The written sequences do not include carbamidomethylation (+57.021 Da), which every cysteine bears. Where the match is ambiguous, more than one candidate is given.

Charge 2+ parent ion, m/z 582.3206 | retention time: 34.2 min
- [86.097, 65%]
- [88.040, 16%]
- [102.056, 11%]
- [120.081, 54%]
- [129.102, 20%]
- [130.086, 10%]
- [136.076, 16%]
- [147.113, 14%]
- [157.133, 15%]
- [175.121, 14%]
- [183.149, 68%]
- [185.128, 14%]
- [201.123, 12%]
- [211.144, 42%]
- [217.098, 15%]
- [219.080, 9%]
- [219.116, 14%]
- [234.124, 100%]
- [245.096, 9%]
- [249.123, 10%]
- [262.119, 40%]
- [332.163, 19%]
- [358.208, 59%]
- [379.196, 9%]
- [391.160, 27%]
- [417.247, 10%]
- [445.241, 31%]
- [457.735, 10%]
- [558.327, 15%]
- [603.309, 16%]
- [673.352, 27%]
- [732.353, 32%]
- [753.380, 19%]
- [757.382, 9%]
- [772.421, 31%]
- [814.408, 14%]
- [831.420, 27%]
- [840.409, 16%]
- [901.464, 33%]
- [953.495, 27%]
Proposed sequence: PILSPSFTSSK
Match confidence: moderate, 80%
Measured neutral mass: 1162.627 Da
Assigned peaks: 86.097 (imm(L/I)) | 120.081 (imm(F)) | 129.102 (y1-18) | 130.086 (y1-17) | 147.113 (y1) | 183.149 (a2) | 211.144 (b2) | 332.163 (int(PSF)) | 753.380 (y7) | 840.409 (y8) | 953.495 (y9)

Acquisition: This sample is of Psylliodes chrysocephalus origin. Sample conditions: material: whole body, adult females (pool of 4). The peptides result from digestion with trypsin. Measured on Q Exactive (HCD).